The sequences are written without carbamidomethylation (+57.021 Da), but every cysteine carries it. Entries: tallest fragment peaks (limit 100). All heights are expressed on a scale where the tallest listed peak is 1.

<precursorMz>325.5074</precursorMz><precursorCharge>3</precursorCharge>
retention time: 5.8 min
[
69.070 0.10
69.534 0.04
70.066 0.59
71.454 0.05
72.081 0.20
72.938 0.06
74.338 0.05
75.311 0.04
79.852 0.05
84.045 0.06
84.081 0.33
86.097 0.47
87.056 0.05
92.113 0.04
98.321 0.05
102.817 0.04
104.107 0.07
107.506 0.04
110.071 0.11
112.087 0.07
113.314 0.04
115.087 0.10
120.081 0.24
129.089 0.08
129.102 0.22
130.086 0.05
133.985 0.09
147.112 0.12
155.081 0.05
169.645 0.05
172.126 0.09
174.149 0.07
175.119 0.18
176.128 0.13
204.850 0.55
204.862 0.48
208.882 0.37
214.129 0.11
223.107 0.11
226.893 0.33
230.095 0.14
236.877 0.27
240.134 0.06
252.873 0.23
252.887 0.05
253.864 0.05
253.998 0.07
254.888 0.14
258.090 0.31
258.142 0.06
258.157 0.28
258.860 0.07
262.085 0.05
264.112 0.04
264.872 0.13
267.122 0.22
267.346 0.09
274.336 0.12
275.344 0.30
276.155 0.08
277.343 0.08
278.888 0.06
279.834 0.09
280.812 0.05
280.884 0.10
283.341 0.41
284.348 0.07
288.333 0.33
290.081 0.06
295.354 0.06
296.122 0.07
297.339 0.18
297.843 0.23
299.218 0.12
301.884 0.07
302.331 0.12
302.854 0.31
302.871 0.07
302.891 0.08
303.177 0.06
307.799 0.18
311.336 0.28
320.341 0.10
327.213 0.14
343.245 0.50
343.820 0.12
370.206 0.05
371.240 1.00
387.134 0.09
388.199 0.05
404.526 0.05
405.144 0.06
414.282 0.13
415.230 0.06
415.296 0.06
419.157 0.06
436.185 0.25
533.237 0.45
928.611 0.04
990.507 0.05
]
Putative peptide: RTIAPCQ(deam)K (confidence 0.99)
Elemental formula: C40H71N13O13S
Calculated mass: 973.5015 Da
Error: -1.2 ppm
Neutral mass: 973.500 Da
Ion assignments:
147.112,y1
276.155,y2
436.185,y3
533.237,y4
267.122,y4²⁺
258.157,b2
371.240,b3
129.102,y1-H2O
130.086,y1-NH3
258.142,y2-H2O
419.157,y3-NH3
343.245,a3
387.134,PCQ(deam) internal
70.066,Imm-P
84.081,Imm-K-NH3
86.097,Imm-L/I
112.087,Imm-R-NH3

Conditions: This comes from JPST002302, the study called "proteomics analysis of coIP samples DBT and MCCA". The sample material stems from Mus musculus. The sample: genotype: wild type; treatment: IgG control pull-down. The enzyme used for digestion was trypsin. Mass spectrometer: Q Exactive. Fragmentation method: HCD.